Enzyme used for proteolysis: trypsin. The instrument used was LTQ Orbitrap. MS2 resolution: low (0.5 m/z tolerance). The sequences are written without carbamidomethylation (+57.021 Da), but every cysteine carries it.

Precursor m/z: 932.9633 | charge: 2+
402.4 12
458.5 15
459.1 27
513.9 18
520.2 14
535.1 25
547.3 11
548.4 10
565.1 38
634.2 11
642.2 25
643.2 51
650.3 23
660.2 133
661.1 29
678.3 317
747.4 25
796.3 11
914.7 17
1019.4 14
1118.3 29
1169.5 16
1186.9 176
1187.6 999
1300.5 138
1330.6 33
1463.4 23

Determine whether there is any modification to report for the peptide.
No, there is none to report.

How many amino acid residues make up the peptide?
17 residues in total.

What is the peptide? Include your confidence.
ASDQYLPPFVIVDESGK
Reliability: almost certain, 99%

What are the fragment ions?
- y(11)+, 1187.6
- b(6)+, 678.3
- y(12)+, 1300.5
- b(6)-H2O+, 660.2
- b(5)+, 565.1
- b(12)+, 1330.6
- b(10)+, 1118.3
- y(5)+, 535.1
- a(6)+, 650.3
- y(13)+, 1463.4
- y(11)-H2O+, 1169.5
- b(9)+, 1019.4
- y(6)+, 634.2

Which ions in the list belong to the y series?
y5, y6, y11, y12 and y13.

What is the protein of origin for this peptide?
phosphoglycerate mutase (2,3-diphosphoglycerate-independent) (Os01g0817700, Q5QMK7), residues 253 to 269 (other genes whose proteins hold it: 1).

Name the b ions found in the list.
b5, b6, b9, b10 and b12.

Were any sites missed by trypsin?
The peptide contains none.